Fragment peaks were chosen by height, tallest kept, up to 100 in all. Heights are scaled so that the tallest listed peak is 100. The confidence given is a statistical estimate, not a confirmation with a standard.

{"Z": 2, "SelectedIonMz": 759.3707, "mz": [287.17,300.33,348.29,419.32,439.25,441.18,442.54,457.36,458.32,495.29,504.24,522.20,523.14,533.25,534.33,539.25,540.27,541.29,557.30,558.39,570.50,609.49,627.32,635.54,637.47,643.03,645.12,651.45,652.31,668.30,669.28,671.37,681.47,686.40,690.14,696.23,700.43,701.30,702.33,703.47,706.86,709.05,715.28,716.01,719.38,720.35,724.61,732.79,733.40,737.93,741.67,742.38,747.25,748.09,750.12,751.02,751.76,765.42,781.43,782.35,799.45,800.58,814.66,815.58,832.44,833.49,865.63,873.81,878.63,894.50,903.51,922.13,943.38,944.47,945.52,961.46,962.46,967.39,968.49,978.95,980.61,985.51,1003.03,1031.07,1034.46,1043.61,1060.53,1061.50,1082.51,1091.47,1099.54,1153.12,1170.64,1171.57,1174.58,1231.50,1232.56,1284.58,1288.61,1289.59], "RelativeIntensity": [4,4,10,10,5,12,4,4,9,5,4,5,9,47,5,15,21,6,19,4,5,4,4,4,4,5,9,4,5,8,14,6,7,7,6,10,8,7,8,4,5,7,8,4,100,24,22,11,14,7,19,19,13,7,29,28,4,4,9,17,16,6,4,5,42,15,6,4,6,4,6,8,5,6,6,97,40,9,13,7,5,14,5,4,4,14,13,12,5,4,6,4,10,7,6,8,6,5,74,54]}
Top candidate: TQGGNVEIWNANSK, firm, 99%
Mods: none | Share of listed intensity explained: 66% | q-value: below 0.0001 | Observed mass: 1516.727 Da | Order not fixed by the main ion series: T1-Q2, S13-K14
Ion assignments:
m/z 719.38: y6
m/z 961.46: y8
m/z 1288.61: y12
m/z 1289.59: y12 isotope
m/z 533.25: y5
m/z 832.44: y7
m/z 962.46: y8 isotope
m/z 720.35: y6 isotope
m/z 540.27: b6-NH3
m/z 557.30: b6
m/z 782.35: b8-NH3
m/z 799.45: b8
m/z 833.49: y7 isotope
m/z 539.25: b6-H2O
m/z 1043.61: y9-NH3
m/z 669.28: b7-NH3
m/z 985.51: b9
m/z 1060.53: y9
m/z 968.49: b9-NH3
m/z 441.18: b5-NH3
m/z 419.32: y4
m/z 1170.64: b11
m/z 348.29: y3
m/z 781.43: b8-H2O
m/z 458.32: b5
m/z 967.39: b9-H2O
m/z 645.12: y12++
m/z 702.33: y6-NH3
m/z 668.30: b7-H2O
m/z 686.40: b7
m/z 1171.57: b11 isotope
m/z 944.47: y8-NH3
m/z 1099.54: b10
m/z 1174.58: y10
m/z 541.29: b6-NH3 isotope
m/z 800.58: b8 isotope
m/z 1082.51: b10-NH3
m/z 1284.58: b12
m/z 534.33: y5 isotope
m/z 943.38: y8-H2O
m/z 287.17: b3
m/z 558.39: b6 isotope
m/z 703.47: y6-NH3 isotope

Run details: The study covers Bathymodiolus thermophilus and Bathymodiolus azoricus. Experimental condition: material: gill tissue. Enzymatic digestion was performed using trypsin. Fragment masses are of low resolution, good to about 0.5 m/z.